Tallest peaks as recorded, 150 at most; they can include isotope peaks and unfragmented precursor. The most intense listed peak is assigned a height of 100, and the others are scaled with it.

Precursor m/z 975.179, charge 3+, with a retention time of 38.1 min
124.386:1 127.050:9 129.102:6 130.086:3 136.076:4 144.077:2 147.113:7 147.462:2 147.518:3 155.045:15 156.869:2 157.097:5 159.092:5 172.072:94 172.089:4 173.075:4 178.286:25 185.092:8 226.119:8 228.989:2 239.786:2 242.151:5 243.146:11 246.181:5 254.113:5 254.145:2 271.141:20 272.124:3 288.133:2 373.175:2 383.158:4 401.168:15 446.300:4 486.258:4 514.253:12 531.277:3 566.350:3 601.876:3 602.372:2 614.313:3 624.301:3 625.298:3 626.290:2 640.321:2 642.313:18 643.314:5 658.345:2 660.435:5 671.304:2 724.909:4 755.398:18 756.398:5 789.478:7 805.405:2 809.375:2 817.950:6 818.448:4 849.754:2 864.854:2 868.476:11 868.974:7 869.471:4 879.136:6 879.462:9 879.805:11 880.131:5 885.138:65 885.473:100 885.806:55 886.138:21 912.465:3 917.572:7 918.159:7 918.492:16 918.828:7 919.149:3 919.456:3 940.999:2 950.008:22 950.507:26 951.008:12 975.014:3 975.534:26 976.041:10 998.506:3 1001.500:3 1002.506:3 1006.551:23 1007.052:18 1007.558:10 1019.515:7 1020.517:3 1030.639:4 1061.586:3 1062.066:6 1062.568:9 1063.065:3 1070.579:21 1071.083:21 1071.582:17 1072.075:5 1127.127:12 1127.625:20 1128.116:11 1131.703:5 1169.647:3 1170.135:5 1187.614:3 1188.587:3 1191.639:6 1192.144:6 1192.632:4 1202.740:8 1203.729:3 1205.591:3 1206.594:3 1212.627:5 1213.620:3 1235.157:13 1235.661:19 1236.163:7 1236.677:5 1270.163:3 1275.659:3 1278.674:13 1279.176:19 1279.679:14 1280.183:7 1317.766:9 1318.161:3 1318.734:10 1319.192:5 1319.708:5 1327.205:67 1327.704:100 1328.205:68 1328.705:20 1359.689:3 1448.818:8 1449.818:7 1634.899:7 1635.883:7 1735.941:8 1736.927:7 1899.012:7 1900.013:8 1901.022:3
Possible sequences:
#1 GNVPSSELQIYTWMDATLKELTSLVK, probability 99%
PTMs: none; Monoisotopic mass: 2922.5049 Da; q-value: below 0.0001
Peak annotations:
- y23(2+)+i, 1327.704
- y23(3+)+i, 885.473
- b2, 172.072
- y23(2+)+2i, 1328.205
- y23(2+), 1327.205
- y23(3+), 885.138
- y23(3+)+2i, 885.806
- y16(2+)+i, 950.507
- y17(2+), 1006.551
- y16(2+), 950.008
- y23(3+)+3i, 886.138
- y18(2+)+i, 1071.083
- y18(2+), 1070.579
- b3, 271.141
- y23(2+)+3i, 1328.705
- y19(2+)+i, 1127.625
- y21(2+)+i, 1235.661
- y22(2+)+i, 1279.176
- internal PSSELQ, 642.313
- y17(2+)+i, 1007.052
- y18(2+)+2i, 1071.582
- y24(3+)+i, 918.492
- b2-17, 155.045
- internal PSSE, 401.168
- y22(2+)+2i, 1279.679
- y22(2+), 1278.674
- y21(2+), 1235.157
- y19(2+), 1127.127
- y16(2+)+2i, 951.008
- internal PSSEL, 514.253
- a3, 243.146
- y15(2+), 868.476
- y17(2+)+2i, 1007.558
- y18-17(2+)+i, 1062.568
- y12, 1317.766
- internal PS, 185.092
- y13, 1448.818
- y11, 1202.740
- y15, 1735.941
- y16+i, 1900.013
- y16, 1899.012
- y21(2+)+2i, 1236.163
- y7, 789.478
- y8, 917.572
- y22(2+)+3i, 1280.183
- y24(3+)+2i, 918.828
- y24(3+), 918.159
- y14, 1634.899
- y1, 147.113
- y15(2+)+i, 868.974
- y13+i, 1449.818
- y20(2+)+i, 1192.144
- y18-17(2+), 1062.066
- y1-18, 129.102
- y14(2+), 817.950
- y20(2+), 1191.639
- imm W, 159.092
- internal PS-28, 157.097
- b3-17, 254.113
- y6, 660.435
- internal PSSELQ+i, 643.314
- y2, 246.181
- y10, 1131.703
- internal LQ, 242.151
- y18(2+)+3i, 1072.075
- imm Y, 136.076
- y13(2+), 724.909
- b2+i, 173.075
- y4, 446.300
- y15(2+)+2i, 869.471
- y14(2+)+i, 818.448
- y16+2i, 1901.022
- y22-17(2+), 1270.163
- y18-17(2+)+2i, 1063.065
- y18-18(2+), 1061.586
- y11(2+), 601.876
- internal PSS, 272.124
- b11, 1188.587
- y10(2+), 566.350
- y1-17, 130.086
- y16-18(2+), 940.999
- b7, 671.304
- a2, 144.077

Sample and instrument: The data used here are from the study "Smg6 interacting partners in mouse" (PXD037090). The biological source of the sample is Mus musculus. Recorded for this sample: material: chromatoid body from testis; genotype: control (Smg6 floxed, Ngn3-Cre negative); extract: DDX4 immunoprecipitation (chromatoid body isolation). Digestion protease: trypsin. Instrument = LTQ Orbitrap Elite; fragmentation = HCD.